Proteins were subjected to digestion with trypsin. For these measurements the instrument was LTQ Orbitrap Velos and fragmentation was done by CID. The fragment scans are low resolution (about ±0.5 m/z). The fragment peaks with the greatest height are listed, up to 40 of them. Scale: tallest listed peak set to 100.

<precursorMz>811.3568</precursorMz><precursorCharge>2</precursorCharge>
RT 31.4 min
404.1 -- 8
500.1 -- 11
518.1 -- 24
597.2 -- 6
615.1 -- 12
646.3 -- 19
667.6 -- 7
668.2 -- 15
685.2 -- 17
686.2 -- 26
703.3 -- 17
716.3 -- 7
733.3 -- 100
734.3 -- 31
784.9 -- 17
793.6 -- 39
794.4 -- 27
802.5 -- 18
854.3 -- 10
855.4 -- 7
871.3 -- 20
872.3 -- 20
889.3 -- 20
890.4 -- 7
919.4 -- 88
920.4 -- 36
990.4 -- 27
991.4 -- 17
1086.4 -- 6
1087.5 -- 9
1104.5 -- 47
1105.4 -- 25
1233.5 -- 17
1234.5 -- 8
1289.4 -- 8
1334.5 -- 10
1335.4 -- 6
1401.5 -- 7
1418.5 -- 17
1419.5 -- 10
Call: TGETENAWSQNAEGK
ID confidence: confident, 99%
Runners-up: none
Modifications: none | Calculated monoisotopic mass: 1620.7016 Da | Mass error: -1.6 ppm | Bonds covered: 10 of 14 | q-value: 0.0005 | Observed mass: 1620.699 Da | Stretches of unproven order: T1-E3, Q10-N11, G14-K15
Annotated peaks:
404.1  y(4)
646.3  y(6)
733.3  y(7)
919.4  y(8)
990.4  y(9)
1104.5  y(10)
1233.5  y(11)
1334.5  y(12)
668.2  y(12)^2
703.3  b(7)
889.3  b(8)
1289.4  b(12)
1418.5  b(13)
716.3  y(7)-17
500.1  b(5)-18
615.1  b(6)-17
685.2  b(7)-18
686.2  b(7)-17
871.3  b(8)-18
872.3  b(8)-17
1401.5  b(13)-17
518.1  b(5) or y(5)
1087.5  b(10)-17 or y(10)-17
802.5  precursor-18^2
734.3  y(7) 13C
890.4  b(8) 13C
920.4  y(8) 13C
991.4  y(9) 13C
1105.4  y(10) 13C
1234.5  y(11) 13C
1335.4  y(12) 13C
1419.5  b(13) 13C